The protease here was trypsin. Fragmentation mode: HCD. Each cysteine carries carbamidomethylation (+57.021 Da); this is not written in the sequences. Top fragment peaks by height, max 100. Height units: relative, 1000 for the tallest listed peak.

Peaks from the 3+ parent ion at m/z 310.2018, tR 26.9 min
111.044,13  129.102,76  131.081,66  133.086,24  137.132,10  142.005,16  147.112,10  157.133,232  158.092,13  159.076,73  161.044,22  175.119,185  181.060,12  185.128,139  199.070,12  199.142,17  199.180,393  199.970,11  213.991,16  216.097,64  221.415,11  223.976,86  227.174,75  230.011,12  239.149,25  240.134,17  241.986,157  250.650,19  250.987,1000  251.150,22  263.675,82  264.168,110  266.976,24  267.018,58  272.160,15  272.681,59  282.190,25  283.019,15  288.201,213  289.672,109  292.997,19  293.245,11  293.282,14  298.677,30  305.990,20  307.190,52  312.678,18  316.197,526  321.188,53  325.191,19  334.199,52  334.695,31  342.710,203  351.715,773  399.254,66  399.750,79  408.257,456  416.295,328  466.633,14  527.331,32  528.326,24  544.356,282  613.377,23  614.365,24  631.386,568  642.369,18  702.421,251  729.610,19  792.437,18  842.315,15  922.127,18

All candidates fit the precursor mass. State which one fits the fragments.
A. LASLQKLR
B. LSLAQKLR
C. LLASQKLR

Chosen: C (LLASQKLR). Tally of matched b and y ions: 8 for A, 6 for B and 11 for C.

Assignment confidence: 99%
Peak labels:
131.081,internal AS-CO
157.133,internal LA-CO
158.092,y1-NH3
159.076,internal AS
175.119,y1
185.128,internal LA
199.180,a2
216.097,internal SQ
227.174,b2
264.168,y4-NH3²⁺
272.160,internal LAS
272.681,y4²⁺
288.201,y2
307.190,y5-H2O²⁺
316.197,y5²⁺
342.710,y6-H2O²⁺
351.715,y6²⁺
399.254,y7-H2O²⁺
408.257,y7²⁺
416.295,y3
527.331,y4-NH3
544.356,y4
613.377,y5-H2O
614.365,y5-NH3
631.386,y5
702.421,y6